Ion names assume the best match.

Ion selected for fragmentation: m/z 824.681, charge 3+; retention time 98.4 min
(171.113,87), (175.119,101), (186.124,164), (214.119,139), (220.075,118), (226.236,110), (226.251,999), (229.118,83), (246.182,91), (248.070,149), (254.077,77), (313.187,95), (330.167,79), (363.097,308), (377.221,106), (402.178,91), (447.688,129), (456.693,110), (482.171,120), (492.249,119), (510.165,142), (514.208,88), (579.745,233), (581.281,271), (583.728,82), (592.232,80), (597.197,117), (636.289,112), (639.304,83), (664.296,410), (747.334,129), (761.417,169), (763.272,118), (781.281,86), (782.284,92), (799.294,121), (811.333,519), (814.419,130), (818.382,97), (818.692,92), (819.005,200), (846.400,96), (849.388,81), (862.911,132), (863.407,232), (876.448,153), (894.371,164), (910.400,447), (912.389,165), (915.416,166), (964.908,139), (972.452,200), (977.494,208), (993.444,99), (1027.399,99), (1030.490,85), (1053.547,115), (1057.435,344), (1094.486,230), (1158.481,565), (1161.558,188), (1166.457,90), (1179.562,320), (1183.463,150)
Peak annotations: 220.075 -> a2; 229.118 -> int(ID); 246.182 -> y2; 248.070 -> b2; 330.167 -> int(TID); 363.097 -> b3; 377.221 -> y3; 482.171 -> a4; 492.249 -> y4; 510.165 -> b4; 579.745 -> y10^2+; 597.197 -> b5; 636.289 -> y11^2+; 664.296 -> y6; 747.334 -> y7-CH4SO; 781.281 -> b7-H2O; 799.294 -> b7; 811.333 -> y7; 819.005 -> precursor-NH3^3+; 846.400 -> y8-CH4SO; 894.371 -> b8-H2O; 910.400 -> y8; 993.444 -> y9-CH4SO; 1027.399 -> b9; 1057.435 -> y9; 1094.486 -> y10-CH4SO; 1158.481 -> y10; 1183.463 -> b11-H2O
Peptide: C[+57.0215]SDFSTTIDSSLTM[+15.9949]VM[+15.9949]GDDMVK, near certain, 99%
Calculated monoisotopic mass: 2471.0212 Da | Measured neutral mass: 2471.021 Da

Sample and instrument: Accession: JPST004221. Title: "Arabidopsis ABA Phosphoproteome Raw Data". The sample was obtained from Arabidopsis thaliana. The sample: strain: Col-0; genotype: wild type; material: shoot; treatment: abscisic acid (ABA); dose: 50 µM; time: 90 min; extract: phosphopeptide enrichment (HAMMOC). Proteolytic enzyme: trypsin. MS instrument: Q Exactive | fragmentation: HCD.